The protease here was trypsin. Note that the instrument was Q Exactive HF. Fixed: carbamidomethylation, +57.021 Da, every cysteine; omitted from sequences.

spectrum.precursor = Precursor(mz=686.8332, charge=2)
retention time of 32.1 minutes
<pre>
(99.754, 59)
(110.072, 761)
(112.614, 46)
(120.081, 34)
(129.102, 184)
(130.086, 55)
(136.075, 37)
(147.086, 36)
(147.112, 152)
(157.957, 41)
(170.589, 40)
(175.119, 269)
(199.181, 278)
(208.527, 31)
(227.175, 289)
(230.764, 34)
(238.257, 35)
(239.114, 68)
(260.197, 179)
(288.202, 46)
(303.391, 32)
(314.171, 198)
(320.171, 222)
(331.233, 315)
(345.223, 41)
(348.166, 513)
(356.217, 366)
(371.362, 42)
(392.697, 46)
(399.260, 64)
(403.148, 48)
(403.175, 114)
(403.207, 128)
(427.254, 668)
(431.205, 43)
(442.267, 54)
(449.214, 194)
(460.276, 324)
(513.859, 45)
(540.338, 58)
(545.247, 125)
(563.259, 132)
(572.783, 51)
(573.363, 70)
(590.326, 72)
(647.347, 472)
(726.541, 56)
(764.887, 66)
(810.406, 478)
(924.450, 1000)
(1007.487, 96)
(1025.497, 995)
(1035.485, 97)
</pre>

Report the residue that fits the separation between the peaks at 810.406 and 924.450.
A residue mass of 114.043, that of asparagine (N), matches the observed gap of 114.044.

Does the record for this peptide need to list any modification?
Yes, this peptide has cyclisation to pyroglutamate on the N-terminus.

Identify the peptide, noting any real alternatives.
[Gln->pyro-Glu]-QVHTNYGSQSIR (confident, 99%)

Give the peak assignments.
924.450,y8
1025.497,y9
110.072,H immonium
348.166,b3
810.406,y7
647.347,y6
175.119,y1
320.171,a3
449.214,b4
563.259,b5
545.247,b5-18
1007.487,y9-18
590.326,y5
239.114,internal HT
572.783,y10-18^2
288.202,y2
431.205,b4-18
136.075,Y immonium

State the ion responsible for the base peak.
The annotation at m/z 924.450 is y8, which stands for the last 8 residues (NYGSQSIR), charge 1+.

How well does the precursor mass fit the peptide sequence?
Compared with the calculated m/z (686.8338), the error amounts to -0.9 ppm.